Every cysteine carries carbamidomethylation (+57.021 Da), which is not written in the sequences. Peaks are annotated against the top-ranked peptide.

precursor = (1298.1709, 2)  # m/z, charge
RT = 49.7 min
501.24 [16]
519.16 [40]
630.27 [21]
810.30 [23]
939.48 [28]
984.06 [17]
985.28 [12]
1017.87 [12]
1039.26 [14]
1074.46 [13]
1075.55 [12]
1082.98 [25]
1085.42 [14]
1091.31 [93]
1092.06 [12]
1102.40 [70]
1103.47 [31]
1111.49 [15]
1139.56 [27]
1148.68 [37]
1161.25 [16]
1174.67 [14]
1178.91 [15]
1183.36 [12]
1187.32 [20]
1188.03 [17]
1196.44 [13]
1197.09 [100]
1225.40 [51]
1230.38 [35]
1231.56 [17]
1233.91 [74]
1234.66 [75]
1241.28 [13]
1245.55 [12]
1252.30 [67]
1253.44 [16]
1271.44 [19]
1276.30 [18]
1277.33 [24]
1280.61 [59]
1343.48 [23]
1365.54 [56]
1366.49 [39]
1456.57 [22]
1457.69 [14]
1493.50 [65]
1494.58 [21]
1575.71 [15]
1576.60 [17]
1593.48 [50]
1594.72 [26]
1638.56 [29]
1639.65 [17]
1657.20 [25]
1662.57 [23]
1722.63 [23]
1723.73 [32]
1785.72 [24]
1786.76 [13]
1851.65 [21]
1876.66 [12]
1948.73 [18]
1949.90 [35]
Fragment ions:
  519.16 y5
  810.30 y7 +YQ
  939.48 y8 +E
  1102.40 y9 +Y
  1230.38 y10 +K
  1343.48 y11 +L
  1456.57 y12 +L
  1593.48 y13 +H
  1722.63 y14 +E
  1091.31 y18²⁺
  1148.68 y19²⁺ +D
  1252.30 b10
  1365.54 b11 +L
  1493.50 b12 +K
  1785.72 b14 +YE
  1948.73 b15 +Y
  1196.44 b19²⁺
  501.24 y5-H2O
  630.27 y6-NH3
  1085.42 y9-NH3
  1575.71 y13-H2O
  1576.60 y13-NH3
  1638.56 b13-H2O
  1111.49 a9
  1139.56 b9 or y19-H2O²⁺
  1103.47 y9+i
  1231.56 y10+i
  1253.44 b10+i
  1366.49 b11+i
  1457.69 y12+i
  1494.58 b12+i
  1786.76 b14+i
Candidate: IWDTTQKEHLLKYEYQPFAGK
Confidence: 99%
Intensity explained: 54%
From protein: WD repeat-containing protein 1 (WDR1, O75083)
Protein positions: 84-104
Taxon: Homo sapiens
Order taken from the database: I1-W2, T4-K7, P17-A19, G20-K21

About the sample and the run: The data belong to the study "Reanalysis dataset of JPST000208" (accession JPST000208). Sample species: Homo sapiens. The sample: material: cultured cells; health: colorectal cancer; mixed cell lines: SW480 (non-metastatic) and SW620 (metastatic). The digestion used trypsin. Analysis was carried out on LTQ Orbitrap Velos. Expect fragment mass errors of up to 0.5 m/z.